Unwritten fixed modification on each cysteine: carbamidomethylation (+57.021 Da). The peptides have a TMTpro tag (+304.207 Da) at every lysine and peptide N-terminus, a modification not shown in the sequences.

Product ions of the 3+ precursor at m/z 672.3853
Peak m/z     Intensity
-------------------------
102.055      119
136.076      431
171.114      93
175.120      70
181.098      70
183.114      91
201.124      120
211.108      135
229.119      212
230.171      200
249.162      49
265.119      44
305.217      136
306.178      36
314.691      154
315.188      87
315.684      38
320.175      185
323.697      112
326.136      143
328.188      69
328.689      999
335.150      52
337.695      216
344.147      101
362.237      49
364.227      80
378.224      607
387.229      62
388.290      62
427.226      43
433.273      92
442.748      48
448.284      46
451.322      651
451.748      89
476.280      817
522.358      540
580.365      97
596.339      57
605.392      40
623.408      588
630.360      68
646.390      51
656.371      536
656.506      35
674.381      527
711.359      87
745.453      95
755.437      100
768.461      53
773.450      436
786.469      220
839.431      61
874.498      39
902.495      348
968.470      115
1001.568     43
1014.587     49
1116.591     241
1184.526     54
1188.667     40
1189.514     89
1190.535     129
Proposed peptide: GNPTVEVDLYTAK
Posterior probability: 99%
Modified residues: only the fixed ones
Elemental formula: C78[13C]14H149N17[15N]4O28
Theoretical neutral mass: 2014.1232 Da
Precursor mass error: +5.4 ppm
Backbone bonds with an ion: 11 of 12
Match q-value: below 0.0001
Marked peaks: y1 = 451.322, y2 = 522.358, y3 = 623.408, y4 = 786.469, y6 = 1014.587, b1 = 362.237, b2 = 476.280, b4 = 674.381, b5 = 773.450, b6 = 902.495, b7 = 1001.568, b8 = 1116.591, y3-18 = 605.392, y4-18 = 768.461, b4-18 = 656.371, b5-18 = 755.437, a2 = 448.284, a4 = 646.390, a5 = 745.453, a6 = 874.498, int(TV-18) = 183.114, int(TV) = 201.124, int(VE-18) = 211.108, int(VE) = 229.119, int(YT) = 265.119, int(EVD-18) = 326.136, int(VEV) = 328.188, int(EVD) = 344.147, Imm-E = 102.055, Imm-Y = 136.076, cleaved tag = 305.217

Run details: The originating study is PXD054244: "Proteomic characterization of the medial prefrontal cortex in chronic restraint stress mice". Organism of origin: Mus musculus. Sample conditions: material: medial prefrontal cortex. Digestion: trypsin. MS instrument: Orbitrap Fusion Lumos.